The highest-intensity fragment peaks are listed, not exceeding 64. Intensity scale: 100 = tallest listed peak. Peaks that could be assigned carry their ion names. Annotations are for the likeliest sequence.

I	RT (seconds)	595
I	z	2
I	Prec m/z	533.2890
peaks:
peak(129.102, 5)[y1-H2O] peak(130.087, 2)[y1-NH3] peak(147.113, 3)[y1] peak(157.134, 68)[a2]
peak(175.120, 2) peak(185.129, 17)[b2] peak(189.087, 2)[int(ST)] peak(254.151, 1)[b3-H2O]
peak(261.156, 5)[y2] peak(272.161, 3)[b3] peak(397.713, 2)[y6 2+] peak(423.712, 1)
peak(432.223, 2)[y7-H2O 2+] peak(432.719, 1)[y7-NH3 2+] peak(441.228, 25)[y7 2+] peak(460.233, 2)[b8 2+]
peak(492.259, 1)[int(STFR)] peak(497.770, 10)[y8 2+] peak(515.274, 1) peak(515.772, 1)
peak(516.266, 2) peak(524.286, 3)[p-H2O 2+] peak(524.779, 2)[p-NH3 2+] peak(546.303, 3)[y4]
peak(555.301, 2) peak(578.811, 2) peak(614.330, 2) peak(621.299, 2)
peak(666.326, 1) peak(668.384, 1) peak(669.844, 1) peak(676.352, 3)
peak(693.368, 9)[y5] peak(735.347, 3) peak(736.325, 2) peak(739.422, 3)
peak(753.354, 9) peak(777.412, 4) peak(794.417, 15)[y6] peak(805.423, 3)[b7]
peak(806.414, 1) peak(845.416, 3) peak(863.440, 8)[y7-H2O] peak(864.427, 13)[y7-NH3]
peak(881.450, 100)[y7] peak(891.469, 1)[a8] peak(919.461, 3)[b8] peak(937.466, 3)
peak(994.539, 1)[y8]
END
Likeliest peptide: AISTFRENK (99%)
Modifications: none
Elemental formula: C46H76N14O15
Monoisotopic mass: 1064.5615 Da
Intensity explained: 86%
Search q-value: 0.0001
Source protein: CBS domain-containing protein (MMP0278, Q6M0J2)
Taxon: Methanococcus maripaludis
Observed mass: 1064.563 Da

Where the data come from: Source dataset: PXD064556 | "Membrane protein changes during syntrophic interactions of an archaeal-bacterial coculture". Organisms in this study: Nitratidesulfovibrio vulgaris str. Hildenborough and Methanococcus maripaludis S2. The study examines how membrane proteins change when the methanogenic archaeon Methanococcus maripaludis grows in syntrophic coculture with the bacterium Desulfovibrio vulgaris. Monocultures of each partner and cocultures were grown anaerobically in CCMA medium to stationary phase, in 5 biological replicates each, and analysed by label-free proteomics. Sample details: treatment: monoculture; material: whole cells; medium: CCMA medium, anaerobic, 37 °C; time: stationary phase. Digestion: trypsin. The instrument was Orbitrap Exploris 480, and the fragmentation method was HCD.